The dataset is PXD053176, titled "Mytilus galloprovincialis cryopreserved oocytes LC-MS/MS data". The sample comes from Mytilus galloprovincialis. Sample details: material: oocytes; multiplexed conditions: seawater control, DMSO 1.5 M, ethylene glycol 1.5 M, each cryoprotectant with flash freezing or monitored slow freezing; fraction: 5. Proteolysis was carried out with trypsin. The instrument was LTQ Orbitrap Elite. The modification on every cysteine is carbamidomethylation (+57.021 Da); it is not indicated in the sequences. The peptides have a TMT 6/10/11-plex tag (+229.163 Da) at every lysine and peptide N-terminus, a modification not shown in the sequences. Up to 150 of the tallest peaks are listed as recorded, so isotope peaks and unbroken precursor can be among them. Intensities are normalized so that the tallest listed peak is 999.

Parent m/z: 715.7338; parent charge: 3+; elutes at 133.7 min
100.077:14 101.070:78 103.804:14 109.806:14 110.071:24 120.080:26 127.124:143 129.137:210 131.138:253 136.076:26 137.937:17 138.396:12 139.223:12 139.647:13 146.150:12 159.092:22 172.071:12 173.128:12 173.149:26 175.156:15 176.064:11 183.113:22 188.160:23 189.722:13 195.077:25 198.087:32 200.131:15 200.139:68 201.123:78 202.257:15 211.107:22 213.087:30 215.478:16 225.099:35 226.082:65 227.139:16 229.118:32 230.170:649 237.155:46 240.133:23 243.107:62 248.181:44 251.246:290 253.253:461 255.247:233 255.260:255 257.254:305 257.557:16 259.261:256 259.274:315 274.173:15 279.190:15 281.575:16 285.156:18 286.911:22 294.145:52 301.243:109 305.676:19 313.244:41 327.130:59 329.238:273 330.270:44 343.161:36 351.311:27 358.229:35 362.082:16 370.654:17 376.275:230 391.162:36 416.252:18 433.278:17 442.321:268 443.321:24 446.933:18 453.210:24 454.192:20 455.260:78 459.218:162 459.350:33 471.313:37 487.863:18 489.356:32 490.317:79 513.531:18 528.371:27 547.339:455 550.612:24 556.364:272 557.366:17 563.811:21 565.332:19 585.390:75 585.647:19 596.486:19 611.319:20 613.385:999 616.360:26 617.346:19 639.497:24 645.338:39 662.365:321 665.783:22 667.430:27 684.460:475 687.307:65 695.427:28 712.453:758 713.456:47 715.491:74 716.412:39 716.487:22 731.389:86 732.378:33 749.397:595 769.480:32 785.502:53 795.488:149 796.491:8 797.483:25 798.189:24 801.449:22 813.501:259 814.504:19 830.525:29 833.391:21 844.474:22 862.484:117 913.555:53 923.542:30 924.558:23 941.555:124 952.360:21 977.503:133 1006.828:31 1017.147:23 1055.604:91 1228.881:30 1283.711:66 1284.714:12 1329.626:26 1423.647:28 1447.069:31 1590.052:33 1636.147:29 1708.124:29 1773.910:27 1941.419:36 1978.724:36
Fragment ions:
  101.070 immonium Q
  127.124 reporter
  129.137 reporter
  131.138 reporter
  172.071 internal NG
  173.128 internal VT-28
  183.113 internal VT-18
  201.123 internal VT
  229.118 internal LD
  230.170 whole tag
  243.107 internal QN
  274.173 y3^2
  285.156 internal LNG
  301.243 a1
  329.238 b1
  343.161 internal NLD
  376.275 y1
  442.321 b2
  443.321 b2 13C
  490.317 y2
  528.371 a3
  547.339 y3
  556.364 b3
  557.366 b3 13C
  585.390 a4
  613.385 b4
  645.338 y4-17
  662.365 y4
  684.460 a5
  695.427 b5-17
  712.453 b5
  713.456 b5 13C
  731.389 y5-18
  732.378 y5-17
  749.397 y5
  785.502 a6
  795.488 b6-18
  796.491 b6-18 13C
  813.501 b6
  814.504 b6 13C
  844.474 y6-18
  862.484 y6
  923.542 b7-18
  941.555 b7
  977.503 y7
  1055.604 b8
  1283.711 b10
  1284.714 b10 13C
Top candidate: VLNGVTQNLDISN[Deamidated]GNK, probability 0.99
Modifications: deamidation on N13; Molecular formula: C86[13C]8H159N23[15N]2O31; Error: -2.2 ppm; Bond coverage: 15 of 15; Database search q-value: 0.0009; Source protein: Hemicentin (MGAL_10B047027, A0A8B6FU41); Residues: 1279-1294; Species: Mytilus galloprovincialis